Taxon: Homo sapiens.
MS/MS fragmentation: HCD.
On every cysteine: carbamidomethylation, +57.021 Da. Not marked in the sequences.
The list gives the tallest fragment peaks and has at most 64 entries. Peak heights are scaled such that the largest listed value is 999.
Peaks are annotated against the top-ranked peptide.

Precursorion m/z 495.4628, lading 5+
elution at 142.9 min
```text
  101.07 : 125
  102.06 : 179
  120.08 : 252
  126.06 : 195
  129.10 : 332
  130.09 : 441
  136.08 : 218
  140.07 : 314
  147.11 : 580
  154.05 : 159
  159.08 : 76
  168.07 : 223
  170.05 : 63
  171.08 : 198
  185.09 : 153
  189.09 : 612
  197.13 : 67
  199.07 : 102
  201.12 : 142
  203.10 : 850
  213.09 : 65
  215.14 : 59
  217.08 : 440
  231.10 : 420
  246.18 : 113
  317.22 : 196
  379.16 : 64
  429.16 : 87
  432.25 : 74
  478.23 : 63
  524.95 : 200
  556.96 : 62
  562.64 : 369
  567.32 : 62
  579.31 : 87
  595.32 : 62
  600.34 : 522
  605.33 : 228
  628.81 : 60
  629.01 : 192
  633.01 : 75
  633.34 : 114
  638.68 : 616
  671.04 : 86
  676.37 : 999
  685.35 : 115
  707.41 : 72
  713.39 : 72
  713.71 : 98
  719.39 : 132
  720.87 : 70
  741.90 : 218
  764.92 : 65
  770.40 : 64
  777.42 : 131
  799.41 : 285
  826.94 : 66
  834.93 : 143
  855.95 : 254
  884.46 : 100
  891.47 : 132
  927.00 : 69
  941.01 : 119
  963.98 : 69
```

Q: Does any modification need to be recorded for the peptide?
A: Negative.

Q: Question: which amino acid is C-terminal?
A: It is lysine (K).

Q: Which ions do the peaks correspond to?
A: 676.37 [y18^3], 203.10 [a2], 638.68 [y17^3], 189.09 [internal-ES-28], 147.11 [y1], 600.34 [y16^3], 130.09 [y1-17], 217.08 [internal-ES], 231.10 [b2], 562.64 [y15^3], 129.10 [y1-18], 120.08 [imm(F)], 741.90 [b13-18^2], 524.95 [y14^3], 317.22 [y3], 102.06 [imm(E)], 201.12 [internal-IS], 719.39 [y19^3], 246.18 [y2], 199.07 [internal-ES-18], 429.16 [b4-18], 579.31 [y5], 432.25 [y4], 213.09 [b2-18]

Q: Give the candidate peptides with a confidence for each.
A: TESELDLISRLSREHGAFDAVK, probability 99%

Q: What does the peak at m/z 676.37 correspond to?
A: The ion y18^3 accounts for m/z 676.37: the last 18 residues (LDLISRLSREHGAFDAVK), charge 3+.

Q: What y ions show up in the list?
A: y1, y2, y3, y4, y5, y14, y15, y16, y17, y18 and y19.